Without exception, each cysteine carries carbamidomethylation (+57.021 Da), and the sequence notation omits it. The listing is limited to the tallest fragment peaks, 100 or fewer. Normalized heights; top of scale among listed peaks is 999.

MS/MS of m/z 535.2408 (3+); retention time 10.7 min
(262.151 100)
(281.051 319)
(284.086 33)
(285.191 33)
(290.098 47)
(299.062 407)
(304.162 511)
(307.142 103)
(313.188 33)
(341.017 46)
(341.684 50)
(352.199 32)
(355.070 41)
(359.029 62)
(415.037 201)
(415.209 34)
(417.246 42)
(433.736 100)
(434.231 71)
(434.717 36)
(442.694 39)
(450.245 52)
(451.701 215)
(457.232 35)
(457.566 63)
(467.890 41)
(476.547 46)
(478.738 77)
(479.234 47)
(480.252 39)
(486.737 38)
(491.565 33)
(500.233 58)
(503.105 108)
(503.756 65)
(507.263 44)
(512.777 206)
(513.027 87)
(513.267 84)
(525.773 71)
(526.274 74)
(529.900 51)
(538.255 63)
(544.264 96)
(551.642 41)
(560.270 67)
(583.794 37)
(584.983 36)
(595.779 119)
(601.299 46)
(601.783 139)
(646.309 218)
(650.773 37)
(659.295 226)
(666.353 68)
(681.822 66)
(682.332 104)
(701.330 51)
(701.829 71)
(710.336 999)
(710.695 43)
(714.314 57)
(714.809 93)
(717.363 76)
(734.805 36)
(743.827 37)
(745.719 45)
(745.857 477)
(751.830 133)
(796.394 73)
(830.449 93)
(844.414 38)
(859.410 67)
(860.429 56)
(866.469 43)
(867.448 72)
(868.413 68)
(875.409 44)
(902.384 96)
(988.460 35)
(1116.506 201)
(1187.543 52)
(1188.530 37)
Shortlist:
1. TGQDDGYANHQLER (prob. 99%)
Mods: none; Mass error: -1.1 ppm; Cleavages seen: 9 of 13; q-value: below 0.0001
Identified fragments: 304.162 [y2], 341.684 [y5++], 417.246 [y3], 434.231 [y7++], 544.264 [y9++], 601.783 [y10++], 650.773 [b12++], 659.295 [y11++], 714.314 [y12-H2O++], 714.809 [y12-NH3++], 751.830 [y13++], 796.394 [y6], 867.448 [y7]

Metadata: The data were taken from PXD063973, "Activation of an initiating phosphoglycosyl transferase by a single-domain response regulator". The material is from Myxococcus xanthus DK 1622. Conditions of this sample: strain: DK1622 background; material: cells. For digestion, trypsin was used. MS/MS on Orbitrap Exploris 480, fragmentation by HCD.